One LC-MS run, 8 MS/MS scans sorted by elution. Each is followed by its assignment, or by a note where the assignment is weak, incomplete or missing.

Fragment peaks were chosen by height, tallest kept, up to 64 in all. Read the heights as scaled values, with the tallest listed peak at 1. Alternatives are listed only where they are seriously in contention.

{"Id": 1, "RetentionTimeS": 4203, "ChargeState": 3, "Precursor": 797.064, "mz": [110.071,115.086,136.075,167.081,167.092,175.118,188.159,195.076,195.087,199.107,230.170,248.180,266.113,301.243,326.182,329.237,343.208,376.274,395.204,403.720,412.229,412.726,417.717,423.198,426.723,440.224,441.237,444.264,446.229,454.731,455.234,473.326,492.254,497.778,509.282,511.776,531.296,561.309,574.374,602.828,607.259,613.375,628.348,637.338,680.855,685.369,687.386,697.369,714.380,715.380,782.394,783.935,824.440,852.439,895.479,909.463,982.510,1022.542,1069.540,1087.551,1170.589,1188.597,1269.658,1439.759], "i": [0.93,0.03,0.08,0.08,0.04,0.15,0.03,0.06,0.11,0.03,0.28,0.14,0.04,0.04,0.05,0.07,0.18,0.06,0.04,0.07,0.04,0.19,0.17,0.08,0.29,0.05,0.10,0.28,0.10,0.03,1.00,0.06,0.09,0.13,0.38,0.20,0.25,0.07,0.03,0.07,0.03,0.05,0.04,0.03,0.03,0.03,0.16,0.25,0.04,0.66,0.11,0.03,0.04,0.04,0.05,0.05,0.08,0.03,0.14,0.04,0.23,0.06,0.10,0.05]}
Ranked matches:
* [+229.1629]-VDSPSHGLVTSSLC[+57.0215]IPS[+79.9663]PAR - 0.99
PTMs: a TMT 6/10/11-plex tag on the N-terminus, carbamidomethylation on C14 and phosphorylation on S17; Protein match: Death domain-associated protein 6 (DAXX, Q9UER7); Taxon: Homo sapiens; Order not shown by the fragments: T10-I15, P16-S17, P18-A19
Peak assignments: 455.23 is b7 2+; 110.07 is Imm-H; 715.38 is b5; 509.28 is y5-H3PO4; 426.72 is b6 2+; 230.17 is cleaved tag; 444.26 is b2; 531.30 is b3; 697.37 is b5-H2O; 1170.59 is y11-H3PO4; 511.78 is b8 2+; 343.21 is y3; 417.72 is b6-H2O 2+; 687.39 is a5; 175.12 is y1; 1069.54 is y10-H3PO4; 195.09 is int HG; 782.39 is y7-H3PO4; 1269.66 is y12-H3PO4; 446.23 is b7-H2O 2+; 492.25 is int PSHGL; 982.51 is y9-H3PO4; 561.31 is b9 2+; 602.83 is b10-H2O 2+; 329.24 is b1; 909.46 is b7; 895.48 is y8-H3PO4; 1439.76 is y14-H3PO4; 326.18 is y3-NH3; 301.24 is a1; 395.20 is int SHGL; 852.44 is b6; 824.44 is a6; 167.09 is int HG-CO; 412.23 is y4-H3PO4; 628.35 is b4; 607.26 is y5; 1022.54 is b8

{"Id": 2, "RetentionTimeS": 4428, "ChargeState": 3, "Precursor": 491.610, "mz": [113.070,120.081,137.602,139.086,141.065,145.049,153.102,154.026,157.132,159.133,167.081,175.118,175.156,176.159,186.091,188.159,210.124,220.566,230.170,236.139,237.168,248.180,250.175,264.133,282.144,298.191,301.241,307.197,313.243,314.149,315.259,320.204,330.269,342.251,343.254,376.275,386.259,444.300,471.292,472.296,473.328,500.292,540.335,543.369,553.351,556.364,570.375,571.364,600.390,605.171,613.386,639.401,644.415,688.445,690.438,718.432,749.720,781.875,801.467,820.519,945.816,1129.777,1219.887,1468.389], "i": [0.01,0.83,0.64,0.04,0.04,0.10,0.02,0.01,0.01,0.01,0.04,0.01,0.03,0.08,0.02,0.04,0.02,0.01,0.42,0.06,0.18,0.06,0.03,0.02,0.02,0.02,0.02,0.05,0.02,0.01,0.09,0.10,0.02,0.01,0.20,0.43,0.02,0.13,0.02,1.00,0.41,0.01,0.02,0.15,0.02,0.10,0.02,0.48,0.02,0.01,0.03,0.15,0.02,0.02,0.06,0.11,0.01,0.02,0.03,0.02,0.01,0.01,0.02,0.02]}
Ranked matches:
* [+229.1629]-LEVFTT[+79.9663]PK[+229.1629] - 0.80
* [+229.1629]-LEVFT[+79.9663]TPK[+229.1629] - 0.15
Protein match: Protein ELYS (AHCTF1, Q8WYP5); Taxon: Homo sapiens
Peak assignments under the best match: 472.30 is b2; 120.08 is Imm-F; 571.36 is b3; 376.28 is y1; 230.17 is cleaved tag; 473.33 is y2; 343.25 is b1; 237.17 is y2 2+; 543.37 is a3; 444.30 is a2; 718.43 is b4; 556.36 is y3-H3PO4; 315.26 is a1; 690.44 is a4; 801.47 is b5-H2O; 553.35 is b3-H2O

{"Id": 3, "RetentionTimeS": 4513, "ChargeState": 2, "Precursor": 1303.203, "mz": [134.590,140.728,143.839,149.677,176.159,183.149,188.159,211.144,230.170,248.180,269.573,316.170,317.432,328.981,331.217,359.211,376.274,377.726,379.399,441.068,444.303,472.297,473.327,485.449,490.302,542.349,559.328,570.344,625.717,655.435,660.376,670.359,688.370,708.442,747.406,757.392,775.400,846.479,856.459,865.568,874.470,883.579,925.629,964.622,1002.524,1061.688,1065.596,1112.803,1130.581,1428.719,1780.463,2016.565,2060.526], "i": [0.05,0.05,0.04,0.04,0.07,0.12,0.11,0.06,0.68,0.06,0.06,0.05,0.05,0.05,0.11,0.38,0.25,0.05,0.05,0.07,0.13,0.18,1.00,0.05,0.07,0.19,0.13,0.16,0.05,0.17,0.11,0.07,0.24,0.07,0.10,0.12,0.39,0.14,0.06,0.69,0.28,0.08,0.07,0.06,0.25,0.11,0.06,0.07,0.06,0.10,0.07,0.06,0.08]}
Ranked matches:
* [+229.1629]-ELSESVQQQSTPVPLIS[+79.9663]PK[+229.1629] - 0.99
PTMs: a TMT 6/10/11-plex tag on the N-terminus, phosphorylation on S17 and a TMT 6/10/11-plex tag on K19; Protein match: MYND-type zinc finger-containing chromatin reader ZMYND8 (ZMYND8, Q9ULU4); Taxon: Homo sapiens; Order not shown by the fragments: Q9-S17
Peak assignments: 473.33 is y2; 865.57 is y6-H3PO4; 230.17 is cleaved tag; 775.40 is b5; 359.21 is b1; 874.47 is b6; 376.27 is y1; 1002.52 is b7; 688.37 is b4; 542.35 is y3-H3PO4; 472.30 is b2; 655.44 is y4-H3PO4; 846.48 is a6; 559.33 is b3; 444.30 is a2; 757.39 is b5-H2O; 183.15 is int PL-CO; 660.38 is a4; 1061.69 is y8-H3PO4; 331.22 is a1; 747.41 is a5; 1428.72 is b11-H2O; 670.36 is b4-H2O; 856.46 is b6-H2O; 211.14 is int PL; 1130.58 is b8

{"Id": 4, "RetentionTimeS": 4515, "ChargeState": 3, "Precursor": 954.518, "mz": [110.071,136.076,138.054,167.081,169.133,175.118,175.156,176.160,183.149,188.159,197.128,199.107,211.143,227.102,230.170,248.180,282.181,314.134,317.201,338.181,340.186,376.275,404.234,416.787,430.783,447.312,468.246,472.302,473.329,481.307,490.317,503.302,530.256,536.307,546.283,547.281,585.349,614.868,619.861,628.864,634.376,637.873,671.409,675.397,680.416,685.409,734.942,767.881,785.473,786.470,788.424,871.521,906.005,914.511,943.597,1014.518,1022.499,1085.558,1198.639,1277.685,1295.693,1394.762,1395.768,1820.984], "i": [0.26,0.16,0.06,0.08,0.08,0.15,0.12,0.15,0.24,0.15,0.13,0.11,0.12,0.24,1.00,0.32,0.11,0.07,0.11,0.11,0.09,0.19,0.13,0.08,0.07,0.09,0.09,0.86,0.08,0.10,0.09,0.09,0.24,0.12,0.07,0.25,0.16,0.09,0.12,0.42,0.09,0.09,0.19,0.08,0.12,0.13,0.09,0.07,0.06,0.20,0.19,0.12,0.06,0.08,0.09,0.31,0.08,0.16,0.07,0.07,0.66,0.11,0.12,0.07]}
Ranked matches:
* [+229.1629]-SSVK[+229.1629]T[+79.9663]PESIVPIAPELQPSTSR - 0.98
PTMs: a TMT 6/10/11-plex tag on the N-terminus, a TMT 6/10/11-plex tag on K4 and phosphorylation on T5; Protein match: Mediator of DNA damage checkpoint protein 1 (MDC1, Q14676); Taxon: Homo sapiens; Order not shown by the fragments: P6-I9, P14-E15, L16-Q17, P18-S21
Peak assignments: 230.17 is cleaved tag; 472.30 is b5-H3PO4 2+; 1295.69 is y12; 628.86 is b8-H3PO4 2+; 1014.52 is y9; 547.28 is y5; 227.10 is int PE; 183.15 is int PI-CO; 530.26 is y5-NH3; 788.42 is y7; 585.35 is b7-H3PO4 2+; 1085.56 is y10; 175.12 is y1; 197.13 is int VP; 685.41 is b9-H3PO4 2+; 404.23 is b2; 211.14 is int PI; 1395.77 is y13 M+1; 317.20 is b1; 199.11 is int PE-CO; 282.18 is int PIA; 1394.76 is y13; 468.25 is int PELQ; 734.94 is b10-H3PO4 2+; 340.19 is int PEL; 503.30 is b3; 943.60 is b5-H3PO4; 169.13 is int VP-CO; 1277.69 is y12-H2O; 430.78 is b4 2+; 314.13 is int PES; 1820.98 is y17; 1198.64 is y11

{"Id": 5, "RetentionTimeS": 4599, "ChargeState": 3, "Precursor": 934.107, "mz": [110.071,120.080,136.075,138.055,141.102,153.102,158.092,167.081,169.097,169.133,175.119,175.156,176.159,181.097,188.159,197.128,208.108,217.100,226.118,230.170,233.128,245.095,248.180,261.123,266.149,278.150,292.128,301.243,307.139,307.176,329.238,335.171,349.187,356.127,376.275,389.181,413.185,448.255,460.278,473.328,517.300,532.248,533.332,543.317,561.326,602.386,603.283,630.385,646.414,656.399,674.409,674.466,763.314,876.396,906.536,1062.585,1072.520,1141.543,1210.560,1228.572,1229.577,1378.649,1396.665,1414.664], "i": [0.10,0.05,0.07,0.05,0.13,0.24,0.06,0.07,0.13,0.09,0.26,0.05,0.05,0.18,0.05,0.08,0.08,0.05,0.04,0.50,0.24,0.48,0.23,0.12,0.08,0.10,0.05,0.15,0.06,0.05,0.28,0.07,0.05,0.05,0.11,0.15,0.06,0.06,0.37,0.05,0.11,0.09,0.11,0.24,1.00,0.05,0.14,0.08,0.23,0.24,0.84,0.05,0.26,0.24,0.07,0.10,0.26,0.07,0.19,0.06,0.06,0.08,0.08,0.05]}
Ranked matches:
* [+229.1629]-VMTIPYQPM[+15.9949]PASS[+79.9663]PVIC[+57.0215]AGGQDR - 0.90
* [+229.1629]-VMTIPYQPM[+15.9949]PAS[+79.9663]SPVIC[+57.0215]AGGQDR - 0.05
PTMs: a TMT 6/10/11-plex tag on the N-terminus, oxidation on M9, phosphorylation on S13 and carbamidomethylation on C17; Protein match: Poly(rC)-binding protein 1 (PCBP1, Q15365); Taxon: Homo sapiens; Order not shown by the fragments: P5-Q7, P8-S13, P14-V15, G19-D22
Peak assignments under the best match: 561.33 is b3; 674.41 is b4; 230.17 is cleaved tag; 245.10 is int PM[+15.9949]; 460.28 is b2; 329.24 is b1; 763.31 is y7; 175.12 is y1; 1072.52 is y10; 656.40 is b4-H2O; 233.13 is int PY-CO; 543.32 is b3-H2O; 876.40 is y8; 646.41 is a4; 301.24 is a1; 389.18 is int PYQ; 603.28 is y6; 169.10 is int PA; 141.10 is int PA-CO; 261.12 is int PY; 533.33 is a3; 1062.59 is b7; 532.25 is y5; 169.13 is int PV-CO; 1396.67 is y14-H3PO4; 197.13 is int PV; 136.08 is Imm-Y; 1141.54 is y11-H3PO4; 413.19 is int PM[+15.9949]PA; 1229.58 is y12-H3PO4 M+1; 158.09 is y1-NH3; 1228.57 is y12-H3PO4; 217.10 is int PM[+15.9949]-CO; 292.13 is int YQ; 226.12 is int QP

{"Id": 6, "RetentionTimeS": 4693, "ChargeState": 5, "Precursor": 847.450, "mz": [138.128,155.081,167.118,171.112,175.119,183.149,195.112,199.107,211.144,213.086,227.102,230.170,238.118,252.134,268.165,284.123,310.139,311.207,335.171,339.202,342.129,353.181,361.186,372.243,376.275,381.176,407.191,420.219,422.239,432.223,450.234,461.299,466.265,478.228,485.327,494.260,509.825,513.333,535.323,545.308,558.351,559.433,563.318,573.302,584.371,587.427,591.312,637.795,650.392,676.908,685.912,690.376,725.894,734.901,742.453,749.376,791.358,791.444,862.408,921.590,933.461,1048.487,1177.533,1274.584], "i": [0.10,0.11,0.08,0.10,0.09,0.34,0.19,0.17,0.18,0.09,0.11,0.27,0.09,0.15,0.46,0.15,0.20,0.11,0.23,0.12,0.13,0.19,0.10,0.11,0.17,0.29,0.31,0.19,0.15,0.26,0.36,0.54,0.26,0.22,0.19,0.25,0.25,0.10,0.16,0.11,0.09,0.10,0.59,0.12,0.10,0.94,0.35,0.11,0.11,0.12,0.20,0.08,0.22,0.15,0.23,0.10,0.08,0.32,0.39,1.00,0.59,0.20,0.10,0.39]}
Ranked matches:
* [+229.1629]-K[+229.1629]PPGT[+79.9663]PPPSALPLGAPPPDALPPGPTPEDSPSLETGSR - 0.90
PTMs: a TMT 6/10/11-plex tag on the N-terminus, a TMT 6/10/11-plex tag on K1 and phosphorylation on T5; Protein match: Golgi reassembly-stacking protein 1 (GORASP1, Q9BQQ3); Taxon: Homo sapiens; Order not shown by the fragments: P2-A10, P12-L21, P22-T26, S30-P31, S32-E34, T35-S37
Peak assignments: 921.59 is b5-H3PO4; 587.43 is b1; 563.32 is int PPPSAL; 933.46 is y9; 461.30 is b5-H3PO4 2+; 268.17 is int PLG; 1274.58 is y12; 862.41 is y17 2+; 450.23 is int PPPSA; 591.31 is int PPPDAL; 183.15 is int LP-CO; 791.44 is b11 2+; 407.19 is int PPPD; 381.18 is int PPDA; 230.17 is cleaved tag; 466.27 is int PPSAL; 509.83 is b6-H3PO4 2+; 494.26 is int PPDAL; 742.45 is b11-H3PO4 2+; 478.23 is int PPPDA; 725.89 is b10-H2O 2+; 310.14 is int PPD; 685.91 is b10-H3PO4 2+; 1048.49 is y10; 420.22 is y4; 195.11 is int PP; 353.18 is int PPSA; 211.14 is int LP; 199.11 is int PT; 252.13 is int PPG; 734.90 is b10 2+; 284.12 is int PDA; 342.13 is int PED; 339.20 is int PLGA; 650.39 is b9-H3PO4 2+; 227.10 is int PE; 155.08 is int PG; 637.80 is y12 2+; 749.38 is y7; 1177.53 is y11; 559.43 is a1; 171.11 is int LG; 175.12 is y1; 213.09 is int PD; 558.35 is b7-H3PO4 2+; 690.38 is b9-H2O 2+; 167.12 is int PP-CO

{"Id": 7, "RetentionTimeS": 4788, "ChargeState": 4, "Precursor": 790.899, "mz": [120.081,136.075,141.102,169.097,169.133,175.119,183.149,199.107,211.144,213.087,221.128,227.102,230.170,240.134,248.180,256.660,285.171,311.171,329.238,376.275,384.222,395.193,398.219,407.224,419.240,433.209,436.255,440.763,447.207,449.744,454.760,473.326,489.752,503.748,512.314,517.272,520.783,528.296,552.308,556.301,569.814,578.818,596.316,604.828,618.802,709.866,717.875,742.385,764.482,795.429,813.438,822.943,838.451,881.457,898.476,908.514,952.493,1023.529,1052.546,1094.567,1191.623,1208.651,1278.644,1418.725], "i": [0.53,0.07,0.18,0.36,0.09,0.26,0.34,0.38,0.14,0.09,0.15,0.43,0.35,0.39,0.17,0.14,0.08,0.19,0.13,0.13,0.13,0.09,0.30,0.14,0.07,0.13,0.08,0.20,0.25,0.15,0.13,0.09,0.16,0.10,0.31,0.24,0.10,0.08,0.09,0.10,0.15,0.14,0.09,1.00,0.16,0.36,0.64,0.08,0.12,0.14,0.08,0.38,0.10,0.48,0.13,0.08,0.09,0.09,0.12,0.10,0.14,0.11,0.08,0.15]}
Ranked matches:
* [+229.1629]-RGS[+79.9663]GPEIFTFDPLPEPAAAPAGRPSASR - 0.99
PTMs: a TMT 6/10/11-plex tag on the N-terminus and phosphorylation on S3; Protein match: Radiation-inducible immediate-early gene IEX-1 (IER3, P46695); Taxon: Homo sapiens; Order not shown by the fragments: R1-E6, F8-D11, P12-L13, P14-E15, P20-R23, P24-S27
Peak assignments: 604.83 is y13 2+; 717.88 is y15 2+; 120.08 is Imm-F; 881.46 is y9-NH3; 227.10 is int PE; 240.13 is int PAA; 822.94 is y17 2+; 199.11 is int PE-CO; 169.10 is int PA; 709.87 is b11-H3PO4 2+; 230.17 is cleaved tag; 183.15 is int PL-CO; 512.31 is b3-H3PO4; 398.22 is b6-H3PO4 2+; 175.12 is y1; 447.21 is b6 2+; 517.27 is y5; 311.17 is int PAAA; 141.10 is int PA-CO; 618.80 is b9-H2O 2+; 449.74 is y9 2+; 1418.73 is b11-H3PO4; 1191.62 is y13-NH3; 578.82 is b9-H3PO4 2+; 211.14 is int PL; 256.66 is b3-H3PO4 2+; 795.43 is b6-H3PO4; 898.48 is y9; 454.76 is b7-H3PO4 2+; 1208.65 is y13; 520.78 is y11 2+; 503.75 is b7 2+; 1094.57 is y12-NH3; 556.30 is y12 2+; 395.19 is int PEPA; 596.32 is y13-NH3 2+; 213.09 is int DP; 952.49 is y10-NH3; 1023.53 is y11-NH3; 908.51 is b7-H3PO4; 528.30 is b8-H3PO4 2+; 285.17 is b4-H3PO4 2+

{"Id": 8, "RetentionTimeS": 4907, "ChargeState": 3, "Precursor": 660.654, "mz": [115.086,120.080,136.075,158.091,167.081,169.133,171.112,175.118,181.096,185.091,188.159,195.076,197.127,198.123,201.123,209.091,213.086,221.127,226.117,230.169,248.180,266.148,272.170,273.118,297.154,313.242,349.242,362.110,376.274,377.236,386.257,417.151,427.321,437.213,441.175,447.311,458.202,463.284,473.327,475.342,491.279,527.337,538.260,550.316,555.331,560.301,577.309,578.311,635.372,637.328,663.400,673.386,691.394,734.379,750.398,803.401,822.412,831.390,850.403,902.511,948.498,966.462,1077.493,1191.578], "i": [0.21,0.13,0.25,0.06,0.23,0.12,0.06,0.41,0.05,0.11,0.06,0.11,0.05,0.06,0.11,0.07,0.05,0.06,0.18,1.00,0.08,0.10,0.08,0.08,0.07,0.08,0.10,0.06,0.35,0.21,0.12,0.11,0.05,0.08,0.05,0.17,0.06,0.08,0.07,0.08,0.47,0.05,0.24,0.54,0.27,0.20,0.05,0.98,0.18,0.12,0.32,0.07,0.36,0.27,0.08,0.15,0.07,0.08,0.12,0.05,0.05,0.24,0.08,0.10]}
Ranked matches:
* [+229.1629]-FNSLPQYS[+79.9663]PVTFDR - 0.99
PTMs: a TMT 6/10/11-plex tag on the N-terminus and phosphorylation on S8; Protein match: HMG box transcription factor BBX (BBX, Q8WY36); Taxon: Homo sapiens; Order not shown by the fragments: P5-S8, F12-D13
Peak assignments: 230.17 is cleaved tag; 578.31 is b3; 550.32 is a3; 491.28 is b2; 175.12 is y1; 691.39 is b4; 663.40 is a4; 734.38 is y6; 136.08 is Imm-Y; 966.46 is y8-H3PO4; 538.26 is y4; 377.24 is b1; 560.30 is b3-H2O; 226.12 is int PQ; 803.40 is y7-H3PO4; 120.08 is Imm-F; 637.33 is y5; 169.13 is int PV-CO; 201.12 is int SL; 1191.58 is y10-H3PO4; 349.24 is a1; 273.12 is y2-NH3; 463.28 is a2; 437.21 is y3; 673.39 is b4-H2O; 158.09 is y1-NH3; 198.12 is int PQ-CO; 197.13 is int PV

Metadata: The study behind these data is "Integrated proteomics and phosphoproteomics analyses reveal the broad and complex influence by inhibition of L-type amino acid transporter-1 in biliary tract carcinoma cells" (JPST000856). The sample under study is from Homo sapiens. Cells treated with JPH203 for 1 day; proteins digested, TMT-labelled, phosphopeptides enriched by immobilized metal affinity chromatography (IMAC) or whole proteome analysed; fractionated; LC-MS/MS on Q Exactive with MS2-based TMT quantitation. Sample details: strain: KKU-213; material: biliary tract cancer cells; extract: IMAC phosphopeptide enrichment. Protein digestion was performed with trypsin. Tandem mass spectra were obtained on Q Exactive.